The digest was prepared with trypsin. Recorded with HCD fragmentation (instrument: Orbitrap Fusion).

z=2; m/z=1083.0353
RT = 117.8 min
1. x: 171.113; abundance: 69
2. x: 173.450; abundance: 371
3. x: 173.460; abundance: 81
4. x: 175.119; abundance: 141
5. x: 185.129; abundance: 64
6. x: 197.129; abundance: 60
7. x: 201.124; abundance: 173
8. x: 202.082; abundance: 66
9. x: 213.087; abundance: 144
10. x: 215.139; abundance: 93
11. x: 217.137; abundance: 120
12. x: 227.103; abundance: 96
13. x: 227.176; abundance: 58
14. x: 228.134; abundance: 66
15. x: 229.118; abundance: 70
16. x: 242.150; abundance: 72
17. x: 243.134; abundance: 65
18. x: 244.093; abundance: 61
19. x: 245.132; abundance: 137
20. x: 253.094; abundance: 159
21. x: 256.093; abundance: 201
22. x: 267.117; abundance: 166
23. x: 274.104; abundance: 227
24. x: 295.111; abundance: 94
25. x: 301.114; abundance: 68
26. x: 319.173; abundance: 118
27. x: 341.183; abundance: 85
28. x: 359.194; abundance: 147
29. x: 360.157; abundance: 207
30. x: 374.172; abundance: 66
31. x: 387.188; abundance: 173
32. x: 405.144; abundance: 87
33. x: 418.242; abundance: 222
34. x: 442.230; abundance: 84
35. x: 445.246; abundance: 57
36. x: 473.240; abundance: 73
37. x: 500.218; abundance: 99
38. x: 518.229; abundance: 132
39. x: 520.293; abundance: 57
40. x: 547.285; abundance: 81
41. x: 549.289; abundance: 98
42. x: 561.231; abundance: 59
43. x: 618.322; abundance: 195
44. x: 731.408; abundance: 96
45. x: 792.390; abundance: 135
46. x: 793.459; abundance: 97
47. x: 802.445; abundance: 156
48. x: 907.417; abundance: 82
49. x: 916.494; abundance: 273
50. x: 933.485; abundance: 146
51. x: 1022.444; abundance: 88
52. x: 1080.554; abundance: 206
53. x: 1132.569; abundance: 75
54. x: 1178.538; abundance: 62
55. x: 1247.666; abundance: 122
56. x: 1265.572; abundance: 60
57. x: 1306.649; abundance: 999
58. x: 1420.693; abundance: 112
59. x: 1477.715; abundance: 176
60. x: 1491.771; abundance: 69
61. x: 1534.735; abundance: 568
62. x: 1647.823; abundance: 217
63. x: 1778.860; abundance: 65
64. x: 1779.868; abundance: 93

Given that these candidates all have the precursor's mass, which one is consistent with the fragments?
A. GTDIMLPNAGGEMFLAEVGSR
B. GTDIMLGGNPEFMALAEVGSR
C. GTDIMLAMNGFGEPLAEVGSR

B. Matched b and y ions per candidate: 12 for A, 18 for B and 12 for C.

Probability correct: 90%
Peak annotations: 1306.65 (y(12)), 1534.74 (y(15)), 274.10 (b(3)), 418.24 (y(4)), 1647.82 (y(16)), 360.16 (int. DIM), 1080.55 (y(10)), 256.09 (b(3)-18), 618.32 (y(6)), 1477.72 (y(14)), 387.19 (b(4)), 201.12 (int. DI-28), 802.45 (y(8)), 359.19 (a(4)), 933.49 (y(9)), 175.12 (y(1)), 245.13 (int. IM), 518.23 (b(5)), 217.14 (int. IM-28), 319.17 (y(3)), 1420.69 (y(13)), 500.22 (b(5)-18), 227.10 (int. PE), 731.41 (y(7)), 1779.87 (y(17) iso1), 547.29 (y(5)), 473.24 (int. DIML), 229.12 (int. DI), 171.11 (int. LG), 374.17 (int. PEF), 228.13 (int. LGG), 1778.86 (y(17)), 185.13 (int. AL)